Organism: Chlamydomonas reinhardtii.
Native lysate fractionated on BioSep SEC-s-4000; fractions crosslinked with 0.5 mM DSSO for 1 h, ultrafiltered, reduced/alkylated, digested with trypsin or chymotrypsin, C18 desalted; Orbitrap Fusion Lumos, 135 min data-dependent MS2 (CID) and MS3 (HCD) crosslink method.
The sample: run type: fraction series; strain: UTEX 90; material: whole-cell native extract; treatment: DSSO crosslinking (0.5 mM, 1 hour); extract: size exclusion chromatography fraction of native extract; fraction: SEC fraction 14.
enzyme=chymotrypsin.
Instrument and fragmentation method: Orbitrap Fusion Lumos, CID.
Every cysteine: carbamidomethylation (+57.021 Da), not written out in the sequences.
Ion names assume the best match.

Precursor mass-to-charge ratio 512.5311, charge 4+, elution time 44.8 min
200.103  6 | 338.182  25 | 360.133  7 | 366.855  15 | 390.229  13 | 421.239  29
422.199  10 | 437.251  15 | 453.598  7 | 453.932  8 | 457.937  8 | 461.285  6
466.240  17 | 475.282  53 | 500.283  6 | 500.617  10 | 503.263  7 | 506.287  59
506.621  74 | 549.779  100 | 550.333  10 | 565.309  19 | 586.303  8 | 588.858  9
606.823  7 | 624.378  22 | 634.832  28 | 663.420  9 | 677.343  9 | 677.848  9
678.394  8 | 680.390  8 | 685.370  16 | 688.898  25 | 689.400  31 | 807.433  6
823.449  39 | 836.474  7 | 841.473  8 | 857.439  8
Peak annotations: 549.78 = y10^2, 366.86 = y10^3, 634.83 = y12^2, 680.39 = b7, 390.23 = b8^2, 836.47 = b9, 475.28 = b10^2, 437.25 = int. PGGKP
Best match: GGPRVVNVGIPGPGGKPRM[Oxidation]W
Certainty: tentative, 60%